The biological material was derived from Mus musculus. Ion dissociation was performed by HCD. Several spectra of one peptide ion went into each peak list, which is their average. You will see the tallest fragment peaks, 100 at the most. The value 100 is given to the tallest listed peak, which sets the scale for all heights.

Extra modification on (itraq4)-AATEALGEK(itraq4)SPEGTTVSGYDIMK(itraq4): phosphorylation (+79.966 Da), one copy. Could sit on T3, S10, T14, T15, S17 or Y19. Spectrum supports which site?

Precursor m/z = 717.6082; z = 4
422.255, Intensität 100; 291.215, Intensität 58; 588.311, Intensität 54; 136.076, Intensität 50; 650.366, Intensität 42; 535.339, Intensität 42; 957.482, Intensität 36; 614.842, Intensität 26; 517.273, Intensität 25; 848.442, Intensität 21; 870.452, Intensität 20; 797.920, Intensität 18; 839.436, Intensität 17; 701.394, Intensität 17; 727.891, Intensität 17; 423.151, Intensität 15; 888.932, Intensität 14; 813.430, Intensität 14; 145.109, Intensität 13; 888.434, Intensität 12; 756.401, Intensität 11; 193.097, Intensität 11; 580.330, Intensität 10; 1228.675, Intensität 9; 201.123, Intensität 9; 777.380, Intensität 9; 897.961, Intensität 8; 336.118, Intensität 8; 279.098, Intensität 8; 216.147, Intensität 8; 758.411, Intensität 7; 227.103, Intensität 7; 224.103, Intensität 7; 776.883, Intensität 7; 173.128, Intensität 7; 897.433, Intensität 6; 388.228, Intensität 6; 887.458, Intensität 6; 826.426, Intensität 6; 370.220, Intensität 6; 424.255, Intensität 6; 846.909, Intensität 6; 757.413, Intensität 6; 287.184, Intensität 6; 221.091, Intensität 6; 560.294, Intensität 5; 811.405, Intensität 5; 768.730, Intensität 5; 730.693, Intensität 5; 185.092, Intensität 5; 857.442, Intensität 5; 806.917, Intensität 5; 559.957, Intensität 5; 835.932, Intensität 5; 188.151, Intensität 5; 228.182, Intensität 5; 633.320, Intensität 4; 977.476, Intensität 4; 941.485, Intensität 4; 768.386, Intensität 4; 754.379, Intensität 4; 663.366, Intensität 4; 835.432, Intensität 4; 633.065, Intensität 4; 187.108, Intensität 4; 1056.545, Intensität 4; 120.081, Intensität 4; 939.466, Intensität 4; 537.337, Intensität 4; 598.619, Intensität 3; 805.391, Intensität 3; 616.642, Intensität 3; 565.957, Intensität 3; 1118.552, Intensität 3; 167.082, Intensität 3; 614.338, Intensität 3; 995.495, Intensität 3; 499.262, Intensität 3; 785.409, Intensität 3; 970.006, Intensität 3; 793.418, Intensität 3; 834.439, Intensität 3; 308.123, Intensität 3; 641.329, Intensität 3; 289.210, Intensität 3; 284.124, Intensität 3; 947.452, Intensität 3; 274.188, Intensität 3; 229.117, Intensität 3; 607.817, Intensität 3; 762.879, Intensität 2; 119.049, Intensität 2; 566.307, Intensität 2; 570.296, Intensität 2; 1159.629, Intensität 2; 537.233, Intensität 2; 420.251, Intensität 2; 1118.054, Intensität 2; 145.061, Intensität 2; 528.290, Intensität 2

Checked against b12^2 at 776.883 and b13^2 at 805.391: S10 fits, no fit for T14. The signal assigned to b12^2 at 776.883 and b13^2 at 805.391 is compatible with S10 and not with T15. Modification at S10 explains b4 at 517.273, b5 at 588.311 and b6 at 701.394; modification at T3 does not. The modified residue is S10: (itraq4)-AATEALGEK(itraq4)S(ph)PEGTTVSGYDIMK(itraq4).

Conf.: 0.99
Fragment annotation: 422.26 y2, 291.22 y1, 588.31 b5, 136.08 imm. Y, 650.37 y4, 535.34 y3, 957.48 y7, 614.84 b10-98^2, 517.27 b4, 870.45 y6, 701.39 b6, 727.89 b12-98^2, 423.15 int SGYD, 813.43 y5, 145.11 intact tag, 756.40 b13-98^2, 193.10 int GY-28, 580.33 b9^2, 1228.68 b10-98, 201.12 int TV, 777.38 b12^2 13C, 336.12 int GYD, 279.10 int YD, 216.15 b1, 758.41 b7, 227.10 int PE, 776.88 b12^2, 173.13 int TV-28, 897.43 b15-18^2, 388.23 b3, 887.46 b8, 370.22 b3-18, 846.91 b14-18^2, 287.18 b2, 221.09 int GY, 857.44 b15-98^2, 806.92 b14-98^2, 188.15 a1, 663.37 b11-98^2, 187.11 int VS, 1056.55 y8, 939.47 y7-18, 805.39 b13^2, 1118.55 b20-98^2 13C, 499.26 b4-18, 308.12 int SGY, 284.12 int PEG, 947.45 b16-17^2, 274.19 y1-17, 229.12 int DI, 762.88 y13-17^2, 570.30 b5-18, 1118.05 b20-98^2, 145.06 int SG